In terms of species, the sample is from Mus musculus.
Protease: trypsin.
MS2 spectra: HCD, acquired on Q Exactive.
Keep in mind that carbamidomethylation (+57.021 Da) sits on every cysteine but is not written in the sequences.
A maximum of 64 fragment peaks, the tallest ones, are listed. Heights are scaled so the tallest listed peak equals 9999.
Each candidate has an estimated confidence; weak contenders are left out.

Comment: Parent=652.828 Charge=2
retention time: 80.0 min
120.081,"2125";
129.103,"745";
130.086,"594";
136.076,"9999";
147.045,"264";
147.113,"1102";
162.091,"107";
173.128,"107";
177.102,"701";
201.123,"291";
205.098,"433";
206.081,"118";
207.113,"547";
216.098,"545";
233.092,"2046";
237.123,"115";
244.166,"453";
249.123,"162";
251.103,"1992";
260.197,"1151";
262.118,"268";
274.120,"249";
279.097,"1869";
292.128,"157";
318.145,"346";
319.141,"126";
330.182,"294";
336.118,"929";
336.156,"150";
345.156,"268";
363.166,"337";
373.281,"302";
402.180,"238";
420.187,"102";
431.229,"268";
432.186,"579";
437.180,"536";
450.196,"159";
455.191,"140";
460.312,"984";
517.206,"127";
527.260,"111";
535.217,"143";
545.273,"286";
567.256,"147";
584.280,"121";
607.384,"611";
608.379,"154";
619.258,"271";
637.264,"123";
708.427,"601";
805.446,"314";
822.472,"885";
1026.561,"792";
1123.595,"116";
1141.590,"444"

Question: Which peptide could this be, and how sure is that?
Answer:
1. YDGFNTFSILK (confidence 0.99)

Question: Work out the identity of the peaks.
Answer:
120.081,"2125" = F immonium;
129.103,"745" = y1-18;
130.086,"594" = y1-17;
136.076,"9999" = Y immonium;
147.045,"264" = ?;
147.113,"1102" = y1;
162.091,"107" = ?;
173.128,"107" = int. SI-28;
177.102,"701" = int. GF-28;
201.123,"291" = int. SI;
205.098,"433" = int. GF;
206.081,"118" = ?;
207.113,"547" = ?;
216.098,"545" = int. NT;
233.092,"2046" = ?;
237.123,"115" = ?;
244.166,"453" = ?;
249.123,"162" = int. TF;
251.103,"1992" = a2;
260.197,"1151" = y2;
262.118,"268" = int. FN;
274.120,"249" = ?;
279.097,"1869" = b2;
292.128,"157" = ?;
318.145,"346" = int. TFS-18;
319.141,"126" = int. GFN;
330.182,"294" = ?;
336.118,"929" = b3;
336.156,"150" = int. TFS;
345.156,"268" = int. FNT-18;
363.166,"337" = int. FNT;
373.281,"302" = y3;
402.180,"238" = ?;
420.187,"102" = int. GFNT;
431.229,"268" = ?;
432.186,"579" = ?;
437.180,"536" = ?;
450.196,"159" = int. NTFS;
455.191,"140" = ?;
460.312,"984" = y4;
517.206,"127" = ?;
527.260,"111" = ?;
535.217,"143" = ?;
545.273,"286" = ?;
567.256,"147" = ?;
584.280,"121" = ?;
607.384,"611" = y5;
608.379,"154" = ?;
619.258,"271" = ?;
637.264,"123" = ?;
708.427,"601" = y6;
805.446,"314" = y7-17;
822.472,"885" = y7;
1026.561,"792" = y9;
1123.595,"116" = ?;
1141.590,"444" = y10